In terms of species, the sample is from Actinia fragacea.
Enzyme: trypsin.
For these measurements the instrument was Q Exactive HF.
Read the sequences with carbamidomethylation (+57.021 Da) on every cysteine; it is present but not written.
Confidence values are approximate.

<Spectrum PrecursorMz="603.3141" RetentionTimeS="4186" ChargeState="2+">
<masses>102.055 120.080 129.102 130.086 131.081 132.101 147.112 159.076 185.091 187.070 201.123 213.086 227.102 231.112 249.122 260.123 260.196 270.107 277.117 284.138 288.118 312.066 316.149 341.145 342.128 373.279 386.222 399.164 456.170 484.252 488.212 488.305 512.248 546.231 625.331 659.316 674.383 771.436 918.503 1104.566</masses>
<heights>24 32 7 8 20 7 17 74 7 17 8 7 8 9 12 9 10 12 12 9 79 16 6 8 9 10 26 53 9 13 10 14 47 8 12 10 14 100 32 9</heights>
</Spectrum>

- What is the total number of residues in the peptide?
  Its length is 10 residues.

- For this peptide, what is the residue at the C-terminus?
  K (lysine).

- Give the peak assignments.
  y1: 147.112
y2: 260.196
y3: 373.279
y4: 488.305
y5: 674.383
y6: 771.436
y6++: 386.222
y7: 918.503
y9: 1104.566
b2: 159.076
b3: 288.118
y1-H2O: 129.102
y1-NH3: 130.086
b3-H2O: 270.107
a2: 131.081
a3: 260.123
int GE: 187.070
int EF-CO: 249.122
int EF: 277.117
int PW: 284.138
int PWD: 399.164
int PWDI: 512.248
int FPWD: 546.231
int PWDII: 625.331
immonium E: 102.055
immonium F: 120.080

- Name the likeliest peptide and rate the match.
  TGEFPWDIIK (confidence 99%)

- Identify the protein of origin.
  Medium-chain specific acyl-CoA dehydrogenase, mitochondrial (LOC116293802, A0A6P8HX40, Actinia tenebrosa), residues 81 to 90.